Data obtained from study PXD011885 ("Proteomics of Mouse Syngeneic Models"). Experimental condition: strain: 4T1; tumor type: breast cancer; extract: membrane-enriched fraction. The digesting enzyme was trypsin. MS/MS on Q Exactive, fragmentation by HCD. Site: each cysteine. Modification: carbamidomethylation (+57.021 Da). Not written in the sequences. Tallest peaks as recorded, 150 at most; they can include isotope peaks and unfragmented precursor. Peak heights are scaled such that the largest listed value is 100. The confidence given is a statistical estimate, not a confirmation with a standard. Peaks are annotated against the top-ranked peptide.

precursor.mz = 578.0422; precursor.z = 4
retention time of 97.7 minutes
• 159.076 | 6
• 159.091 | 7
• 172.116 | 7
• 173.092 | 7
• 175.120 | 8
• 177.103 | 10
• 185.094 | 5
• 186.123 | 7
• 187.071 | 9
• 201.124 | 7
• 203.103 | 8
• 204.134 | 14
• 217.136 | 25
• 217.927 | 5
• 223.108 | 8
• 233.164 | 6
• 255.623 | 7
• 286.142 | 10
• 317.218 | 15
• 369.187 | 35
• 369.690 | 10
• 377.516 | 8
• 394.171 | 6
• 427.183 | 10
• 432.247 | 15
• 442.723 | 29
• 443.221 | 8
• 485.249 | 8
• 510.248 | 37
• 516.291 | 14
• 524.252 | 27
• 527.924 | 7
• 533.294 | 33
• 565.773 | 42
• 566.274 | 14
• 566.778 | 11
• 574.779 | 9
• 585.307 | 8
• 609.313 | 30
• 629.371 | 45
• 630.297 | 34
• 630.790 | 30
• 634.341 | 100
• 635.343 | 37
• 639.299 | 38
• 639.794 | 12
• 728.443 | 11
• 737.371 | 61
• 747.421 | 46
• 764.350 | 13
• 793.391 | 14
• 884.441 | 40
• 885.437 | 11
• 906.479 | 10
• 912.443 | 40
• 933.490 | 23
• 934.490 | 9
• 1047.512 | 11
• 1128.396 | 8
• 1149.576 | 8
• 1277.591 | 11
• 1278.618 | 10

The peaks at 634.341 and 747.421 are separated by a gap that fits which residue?
Gap of 113.080 observed, consistent with residue mass 113.084 for leucine or isoleucine (L/I).

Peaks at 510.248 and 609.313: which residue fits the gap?
The two peaks differ by 99.065; this matches valine (V), residue mass 99.068.

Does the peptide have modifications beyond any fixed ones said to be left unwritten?
No modifications to list.

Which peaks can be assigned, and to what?
159.076 int GE-CO
185.094 int TT-H2O
186.123 y2-H2O
187.071 int GE
203.103 int TT
204.134 y2
255.623 b4^2+
286.142 int EVG
317.218 y3
369.187 b6^2+
369.690 b6^2+ isotope
432.247 y4
442.723 b7^2+
443.221 b7^2+ isotope
510.248 b4
524.252 b8^2+
533.294 y5
565.773 b9-H2O^2+
566.274 b9-H2O^2+ isotope
566.778 b9-H2O^2+ 2nd isotope
574.779 b9^2+
609.313 b5
630.297 b10-H2O^2+
630.790 b10-NH3^2+
634.341 y6
635.343 y6 isotope
639.299 b10^2+
737.371 b6
747.421 y7
884.441 b7
885.437 b7 isotope
933.490 y9
934.490 y9 isotope
1047.512 b8
1277.591 b10

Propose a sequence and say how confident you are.
RHTDVQFYTEVGEITTDLGK, 99%

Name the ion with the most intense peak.
That peak, m/z 634.341, is y6: the last 6 residues (TTDLGK), charge 1+.

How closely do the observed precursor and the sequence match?
The error is +2.7 ppm, given a calculated m/z of 578.0407.

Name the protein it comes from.
FACT complex subunit SPT16 (Supt16h, Q920B9), residues 734 to 753 (shared; other genes: 1).